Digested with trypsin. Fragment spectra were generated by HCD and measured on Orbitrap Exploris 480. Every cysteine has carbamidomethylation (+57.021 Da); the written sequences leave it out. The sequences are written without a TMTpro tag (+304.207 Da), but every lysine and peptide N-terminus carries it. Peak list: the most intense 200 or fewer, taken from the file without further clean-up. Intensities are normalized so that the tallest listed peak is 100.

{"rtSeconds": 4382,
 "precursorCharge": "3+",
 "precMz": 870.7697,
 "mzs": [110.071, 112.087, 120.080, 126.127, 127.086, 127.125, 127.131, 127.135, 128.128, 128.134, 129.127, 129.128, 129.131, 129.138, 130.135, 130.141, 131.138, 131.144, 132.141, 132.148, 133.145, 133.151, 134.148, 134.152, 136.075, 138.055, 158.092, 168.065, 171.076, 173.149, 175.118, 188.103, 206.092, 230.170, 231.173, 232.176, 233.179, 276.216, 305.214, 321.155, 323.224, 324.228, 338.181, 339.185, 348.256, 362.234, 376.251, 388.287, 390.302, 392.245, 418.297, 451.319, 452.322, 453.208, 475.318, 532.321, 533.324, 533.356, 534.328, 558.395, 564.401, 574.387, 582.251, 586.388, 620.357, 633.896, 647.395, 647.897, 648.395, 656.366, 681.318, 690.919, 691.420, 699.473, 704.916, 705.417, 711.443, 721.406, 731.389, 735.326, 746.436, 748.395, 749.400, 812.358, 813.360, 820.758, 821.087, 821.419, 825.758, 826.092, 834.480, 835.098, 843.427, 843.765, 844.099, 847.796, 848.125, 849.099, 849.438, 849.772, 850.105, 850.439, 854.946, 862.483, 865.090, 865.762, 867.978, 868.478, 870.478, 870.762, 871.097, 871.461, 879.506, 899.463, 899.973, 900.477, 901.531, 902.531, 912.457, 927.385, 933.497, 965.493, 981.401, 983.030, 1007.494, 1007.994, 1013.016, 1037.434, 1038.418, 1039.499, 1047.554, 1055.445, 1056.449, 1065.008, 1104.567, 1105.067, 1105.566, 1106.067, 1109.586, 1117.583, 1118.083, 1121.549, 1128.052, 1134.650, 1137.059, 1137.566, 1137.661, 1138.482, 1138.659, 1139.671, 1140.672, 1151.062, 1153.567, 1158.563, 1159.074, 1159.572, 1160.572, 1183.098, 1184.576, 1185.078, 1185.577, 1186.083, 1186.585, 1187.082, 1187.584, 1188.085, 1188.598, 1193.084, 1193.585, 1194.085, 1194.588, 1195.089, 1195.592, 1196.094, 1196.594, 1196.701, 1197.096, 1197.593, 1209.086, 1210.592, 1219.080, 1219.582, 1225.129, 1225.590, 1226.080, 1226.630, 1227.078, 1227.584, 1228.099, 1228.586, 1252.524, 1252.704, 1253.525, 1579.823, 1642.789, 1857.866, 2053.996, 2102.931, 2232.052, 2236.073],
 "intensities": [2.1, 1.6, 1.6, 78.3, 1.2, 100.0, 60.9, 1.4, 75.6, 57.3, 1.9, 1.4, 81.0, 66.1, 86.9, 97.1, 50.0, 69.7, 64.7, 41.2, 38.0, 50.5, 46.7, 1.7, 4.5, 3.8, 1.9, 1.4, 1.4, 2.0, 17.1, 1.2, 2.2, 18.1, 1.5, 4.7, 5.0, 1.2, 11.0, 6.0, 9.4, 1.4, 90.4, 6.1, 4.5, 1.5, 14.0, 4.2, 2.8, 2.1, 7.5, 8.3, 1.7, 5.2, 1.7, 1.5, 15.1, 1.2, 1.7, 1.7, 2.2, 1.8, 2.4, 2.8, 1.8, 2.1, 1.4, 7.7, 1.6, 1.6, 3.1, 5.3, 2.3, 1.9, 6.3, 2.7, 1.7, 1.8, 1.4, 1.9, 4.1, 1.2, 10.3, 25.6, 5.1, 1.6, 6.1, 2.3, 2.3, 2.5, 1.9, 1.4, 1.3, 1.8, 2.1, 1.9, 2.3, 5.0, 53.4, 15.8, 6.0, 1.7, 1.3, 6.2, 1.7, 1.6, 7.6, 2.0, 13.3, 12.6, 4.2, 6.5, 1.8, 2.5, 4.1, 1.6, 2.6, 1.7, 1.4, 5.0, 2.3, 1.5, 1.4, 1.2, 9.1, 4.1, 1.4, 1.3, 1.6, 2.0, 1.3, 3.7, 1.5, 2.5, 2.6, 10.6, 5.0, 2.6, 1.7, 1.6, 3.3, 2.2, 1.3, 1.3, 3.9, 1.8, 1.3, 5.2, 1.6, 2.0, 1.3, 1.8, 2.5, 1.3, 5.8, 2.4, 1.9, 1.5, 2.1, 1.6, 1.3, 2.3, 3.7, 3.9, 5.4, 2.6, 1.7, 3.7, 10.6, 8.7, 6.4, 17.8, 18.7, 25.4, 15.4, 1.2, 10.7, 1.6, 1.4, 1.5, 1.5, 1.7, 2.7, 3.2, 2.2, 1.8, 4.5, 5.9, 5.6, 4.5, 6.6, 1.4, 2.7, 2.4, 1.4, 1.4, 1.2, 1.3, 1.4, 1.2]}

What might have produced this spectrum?
LDSELKNM[+15.9949]QDMVEDYR
ID confidence: very high

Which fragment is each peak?
- 112.087: imm. R-NH3
- 126.127: reporter
- 127.125: reporter
- 127.131: reporter
- 127.135: reporter
- 128.128: reporter
- 128.134: reporter
- 129.127: reporter
- 129.128: reporter
- 129.131: reporter
- 129.138: reporter
- 130.135: reporter
- 130.141: reporter
- 131.138: reporter
- 131.144: reporter
- 132.141: reporter
- 132.148: reporter
- 133.145: reporter
- 133.151: reporter
- 134.148: reporter
- 134.152: reporter
- 136.075: imm. Y
- 158.092: y1-NH3
- 175.118: y1
- 305.214: intact tag
- 321.155: y2-NH3
- 338.181: y2
- 339.185: y2 M+1
- 390.302: a1
- 418.297: b1
- 453.208: y3
- 533.324: b2
- 534.328: b2 M+1
- 582.251: y4
- 620.357: b3
- 647.897: b6^2+
- 648.395: b6^2+ M+1
- 681.318: y5
- 704.916: b7^2+
- 705.417: b7^2+ M+1
- 721.406: a4
- 731.389: b4-H2O
- 749.400: b4
- 812.358: y6
- 813.360: y6 M+1
- 849.438: p-CH4SO^3+
- 849.772: p-CH4SO^3+ M+1
- 850.105: p-CH4SO^3+ M+2
- 850.439: p-CH4SO^3+ M+3
- 862.483: b5
- 865.090: p-NH3^3+
- 899.973: b10^2+
- 900.477: b10^2+ M+1
- 927.385: y7
- 965.493: b11^2+
- 1007.494: y14-CH4SO^2+
- 1007.994: y14-CH4SO^2+ M+1
- 1037.434: y8-H2O
- 1038.418: y8-NH3
- 1039.499: y14^2+
- 1055.445: y8
- 1056.449: y8 M+1
- 1128.052: b14-H2O^2+
- 1137.059: b14^2+
- 1137.566: b14^2+ M+1
- 1138.482: y9-CH4SO
- 1252.524: y10-CH4SO
- 1253.525: y10-CH4SO M+1

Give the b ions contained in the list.
b1, b2, b3, b4, b5, b6, b7, b10, b11 and b14.

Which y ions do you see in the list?
y1, y2, y3, y4, y5, y6, y7, y8 and y14.

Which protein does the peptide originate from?
Keratin, type II cytoskeletal 1 (KRT1, P04264), residues 252 to 267.

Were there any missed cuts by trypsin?
The peptide has 1, after K6.